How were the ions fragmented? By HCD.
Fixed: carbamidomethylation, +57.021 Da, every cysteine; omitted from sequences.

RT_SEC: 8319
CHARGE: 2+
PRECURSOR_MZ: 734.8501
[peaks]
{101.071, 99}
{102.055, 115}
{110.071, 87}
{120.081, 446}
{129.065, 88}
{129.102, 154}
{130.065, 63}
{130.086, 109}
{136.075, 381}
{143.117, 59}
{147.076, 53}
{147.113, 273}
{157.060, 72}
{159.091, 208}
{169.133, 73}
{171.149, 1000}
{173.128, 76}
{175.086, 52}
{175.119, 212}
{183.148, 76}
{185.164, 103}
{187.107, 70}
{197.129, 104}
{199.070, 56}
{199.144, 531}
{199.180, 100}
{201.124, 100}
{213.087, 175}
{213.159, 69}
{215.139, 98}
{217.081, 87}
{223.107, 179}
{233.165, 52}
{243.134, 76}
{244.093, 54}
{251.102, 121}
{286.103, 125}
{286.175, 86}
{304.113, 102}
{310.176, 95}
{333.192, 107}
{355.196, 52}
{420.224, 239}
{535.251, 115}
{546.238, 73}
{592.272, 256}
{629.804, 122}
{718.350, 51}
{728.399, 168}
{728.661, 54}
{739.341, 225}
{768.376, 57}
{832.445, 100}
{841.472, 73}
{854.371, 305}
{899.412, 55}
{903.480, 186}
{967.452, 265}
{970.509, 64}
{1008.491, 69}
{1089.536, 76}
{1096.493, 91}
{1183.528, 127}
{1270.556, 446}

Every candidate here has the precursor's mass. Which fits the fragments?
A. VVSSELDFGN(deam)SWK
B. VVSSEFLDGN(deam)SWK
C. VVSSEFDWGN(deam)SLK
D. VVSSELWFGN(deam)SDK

Answer: A
How many b and y ions does each candidate match? 13 for A, 11 for B, 8 for C and 9 for D.

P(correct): 0.99
Labelled peaks: imm(E) = 102.055, imm(F) = 120.081, y1-18 = 129.102, y1-17 = 130.086, y1 = 147.113, imm(W) = 159.091, a2 = 171.149, int. VS = 187.107, int. SE-18 = 199.070, b2 = 199.144, int. EL-28 = 215.139, int. SE = 217.081, int. EL = 243.134, int. SSE-18 = 286.103, b3 = 286.175, int. SSE = 304.113, y2 = 333.192, b4-18 = 355.196, y3 = 420.224, y4 = 535.251, y5 = 592.272, y6 = 739.341, y7 = 854.371, y8 = 967.452, y9 = 1096.493, y10 = 1183.528, y11 = 1270.556